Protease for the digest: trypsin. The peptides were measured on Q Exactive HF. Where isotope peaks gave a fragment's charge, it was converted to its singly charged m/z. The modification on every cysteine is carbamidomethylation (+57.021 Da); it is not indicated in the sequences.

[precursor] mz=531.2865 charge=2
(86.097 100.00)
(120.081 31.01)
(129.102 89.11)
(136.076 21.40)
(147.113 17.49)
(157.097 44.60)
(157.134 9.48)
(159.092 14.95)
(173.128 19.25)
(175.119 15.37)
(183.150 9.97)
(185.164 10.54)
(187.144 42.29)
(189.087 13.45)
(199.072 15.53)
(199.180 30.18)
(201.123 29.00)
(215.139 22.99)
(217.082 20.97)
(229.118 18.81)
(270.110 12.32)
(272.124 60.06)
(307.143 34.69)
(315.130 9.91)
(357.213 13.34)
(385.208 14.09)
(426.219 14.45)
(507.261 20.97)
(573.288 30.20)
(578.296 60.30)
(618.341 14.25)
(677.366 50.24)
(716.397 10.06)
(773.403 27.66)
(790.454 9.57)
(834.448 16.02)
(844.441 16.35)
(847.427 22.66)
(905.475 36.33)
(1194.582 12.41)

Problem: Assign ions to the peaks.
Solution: 147.113 -> y1; 307.143 -> y2; 507.261 -> y4; 578.296 -> y5; 677.366 -> y6; 790.454 -> y7; 905.475 -> y8; 157.097 -> b2; 272.124 -> b3; 385.208 -> b4; 129.102 -> a2; 357.213 -> a4; 173.128 -> internal SL-CO; 201.123 -> internal SL; 229.118 -> internal DL; 86.097 -> immonium L/I

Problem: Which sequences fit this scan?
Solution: GVDLVASLCK
ID confidence: very high

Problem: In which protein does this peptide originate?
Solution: Retinoblastoma-related protein 1 (RBR1, Q9LKZ3), residues 252 to 261 (not unique: other genes encoding it, 2).